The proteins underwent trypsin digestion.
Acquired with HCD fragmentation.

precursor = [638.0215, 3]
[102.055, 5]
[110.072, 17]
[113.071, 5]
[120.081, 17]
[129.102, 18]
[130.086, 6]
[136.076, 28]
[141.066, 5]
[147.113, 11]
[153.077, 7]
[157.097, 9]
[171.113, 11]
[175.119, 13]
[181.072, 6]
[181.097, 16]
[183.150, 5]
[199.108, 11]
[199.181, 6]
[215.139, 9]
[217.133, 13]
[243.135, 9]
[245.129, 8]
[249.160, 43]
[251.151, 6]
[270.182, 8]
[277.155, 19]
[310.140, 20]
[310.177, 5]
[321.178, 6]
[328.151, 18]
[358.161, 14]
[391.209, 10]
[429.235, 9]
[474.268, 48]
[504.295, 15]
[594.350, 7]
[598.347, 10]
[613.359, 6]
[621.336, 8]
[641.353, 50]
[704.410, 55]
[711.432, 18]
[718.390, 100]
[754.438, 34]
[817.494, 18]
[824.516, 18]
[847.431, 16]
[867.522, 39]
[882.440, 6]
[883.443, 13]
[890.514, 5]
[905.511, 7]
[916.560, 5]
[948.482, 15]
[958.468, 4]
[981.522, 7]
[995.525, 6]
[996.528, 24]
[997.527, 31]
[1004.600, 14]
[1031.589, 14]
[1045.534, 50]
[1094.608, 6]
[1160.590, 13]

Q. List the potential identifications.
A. [Carbamyl]-PLHLHIIPTEPFPTTR (confidence 0.99)

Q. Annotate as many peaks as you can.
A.
102.06 → imm(E)
110.07 → imm(H)
113.07 → a1
120.08 → imm(F)
141.07 → b1
171.11 → int(PT-CO)
175.12 → y1
181.10 → int(PT-H2O)
199.11 → int(PT)
217.13 → int(PF-CO)
245.13 → int(PF)
251.15 → int(LH)
310.14 → int(PTE-H2O)
321.18 → b5^2
328.15 → int(PTE)
391.21 → b3
474.27 → y4
504.30 → b4
613.36 → a5
621.34 → y5
641.35 → b5
718.39 → y6
754.44 → b6
847.43 → y7
867.52 → b7
948.48 → y8
1045.53 → y9

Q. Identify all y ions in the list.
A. y1, y4, y5, y6, y7, y8 and y9.

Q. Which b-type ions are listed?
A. b1, b3, b4, b5, b6 and b7.